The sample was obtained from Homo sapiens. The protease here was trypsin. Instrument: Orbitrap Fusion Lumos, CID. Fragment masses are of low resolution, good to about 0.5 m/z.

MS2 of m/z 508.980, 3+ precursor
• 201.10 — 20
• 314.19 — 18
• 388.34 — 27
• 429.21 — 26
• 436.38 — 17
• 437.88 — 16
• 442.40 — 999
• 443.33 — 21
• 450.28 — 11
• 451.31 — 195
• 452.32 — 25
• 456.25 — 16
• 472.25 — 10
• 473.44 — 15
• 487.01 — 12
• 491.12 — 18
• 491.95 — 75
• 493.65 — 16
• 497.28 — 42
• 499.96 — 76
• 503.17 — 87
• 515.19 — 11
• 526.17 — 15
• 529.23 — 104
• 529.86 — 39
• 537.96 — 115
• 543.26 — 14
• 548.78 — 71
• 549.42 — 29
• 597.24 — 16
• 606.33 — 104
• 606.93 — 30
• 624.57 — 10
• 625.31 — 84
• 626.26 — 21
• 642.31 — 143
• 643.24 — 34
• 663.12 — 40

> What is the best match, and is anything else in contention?
AEIDNVK(tmtpro)K(tmtpro) (high, 99%)

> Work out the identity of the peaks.
201.10: b2; 429.21: b4; 442.40: y6+++ or y2++; 451.31: y1; 452.32: y1 13C; 491.95: y3++; 503.17: p-H2O+++; 529.23: b7-H2O++ or b7-NH3++; 537.96: b7++; 543.26: b5; 606.33: y5++; 625.31: b6-NH3; 626.26: b6-NH3 13C; 642.31: b6; 643.24: b6 13C; 663.12: y6++

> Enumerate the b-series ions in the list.
b2, b4, b5, b6 and b7.